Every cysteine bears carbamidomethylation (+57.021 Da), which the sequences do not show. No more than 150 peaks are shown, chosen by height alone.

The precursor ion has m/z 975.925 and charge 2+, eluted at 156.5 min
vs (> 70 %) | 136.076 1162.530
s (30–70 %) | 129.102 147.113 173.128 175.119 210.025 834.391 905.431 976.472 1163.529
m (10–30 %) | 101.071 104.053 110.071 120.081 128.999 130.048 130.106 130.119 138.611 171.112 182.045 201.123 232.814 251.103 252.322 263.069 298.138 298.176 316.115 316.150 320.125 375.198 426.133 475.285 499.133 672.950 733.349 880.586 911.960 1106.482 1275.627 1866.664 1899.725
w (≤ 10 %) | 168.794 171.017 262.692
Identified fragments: 175.12 y1 +R, 375.20 y3 +AE, 733.35 y7, 834.39 y8 +T, 905.43 y9 +A, 1162.53 y12 +GEA, 1275.63 y13 +L, 251.10 b2 +YS, 171.11 int(LG), 263.07 int(DM(ox)), 316.12 int(DAE), 426.13 int(YDM(ox)), 104.05 imm M, 136.08 imm Y, 1163.53 y12 13C
Peptide matches: {"YSYDM(ox)LGEAATTAADAER": "fairly confident, 90%"}
PTMs: oxidation on M5
Chemical formula: C81H123N21O33S
Theoretical neutral mass: 1949.8313 Da
Explained intensity: 46%
Bonds covered: 8 of 17
Species: Bordetella bronchiseptica
Stretches of unproven order: Y1-S2, Y3-M5, G7-A9, T12-D15, A16-E17

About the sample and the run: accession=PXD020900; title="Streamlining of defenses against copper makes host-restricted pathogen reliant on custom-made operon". Biological source: Bordetella bronchiseptica. Experimental condition: material: cells; medium: Stainer-Scholte medium. Digestion enzyme: trypsin. The instrument was Q Exactive.